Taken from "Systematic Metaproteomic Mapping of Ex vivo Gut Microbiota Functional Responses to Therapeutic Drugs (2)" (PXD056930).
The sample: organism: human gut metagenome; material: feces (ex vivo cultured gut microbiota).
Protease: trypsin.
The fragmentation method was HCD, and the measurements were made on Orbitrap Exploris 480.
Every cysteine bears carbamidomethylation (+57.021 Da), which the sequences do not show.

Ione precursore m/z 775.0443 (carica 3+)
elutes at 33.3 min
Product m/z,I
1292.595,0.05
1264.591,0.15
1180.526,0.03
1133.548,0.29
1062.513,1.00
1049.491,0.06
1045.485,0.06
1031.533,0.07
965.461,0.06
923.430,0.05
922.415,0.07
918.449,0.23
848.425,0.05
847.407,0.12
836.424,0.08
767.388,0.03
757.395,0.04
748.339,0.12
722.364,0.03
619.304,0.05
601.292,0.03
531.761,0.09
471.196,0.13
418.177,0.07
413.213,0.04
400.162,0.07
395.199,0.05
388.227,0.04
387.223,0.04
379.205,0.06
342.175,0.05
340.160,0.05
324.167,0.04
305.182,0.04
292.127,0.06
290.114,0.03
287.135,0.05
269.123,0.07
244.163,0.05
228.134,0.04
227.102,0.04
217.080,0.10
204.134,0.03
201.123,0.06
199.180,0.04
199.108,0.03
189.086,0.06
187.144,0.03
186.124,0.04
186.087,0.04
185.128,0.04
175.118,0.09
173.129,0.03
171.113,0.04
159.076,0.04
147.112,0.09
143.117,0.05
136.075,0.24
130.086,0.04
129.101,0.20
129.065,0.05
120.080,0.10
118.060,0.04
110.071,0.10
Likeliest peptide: SEYQAGKGTPCLIAVEQDATGK
Confidence: 0.90
Chemical formula: C98H159N27O36S; Theoretical neutral mass: 2322.1162 Da; Mass error: -2.2 ppm; Cleavages seen: 10 of 21; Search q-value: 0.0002; Measured neutral mass: 2322.111 Da
Assigned peaks: 147.112 [y1], 204.134 [y2], 305.182 [y3], 619.304 [y6], 748.339 [y7], 847.407 [y8], 918.449 [y9], 1031.533 [y10], 217.080 [b2], 922.415 [b9], 1292.595 [b12], 129.101 [y1-H2O], 130.086 [y1-NH3], 186.124 [y2-H2O], 601.292 [y6-H2O], 965.461 [b18-H2O++], 189.086 [a2], 1264.591 [a12], 136.075 [Y immonium]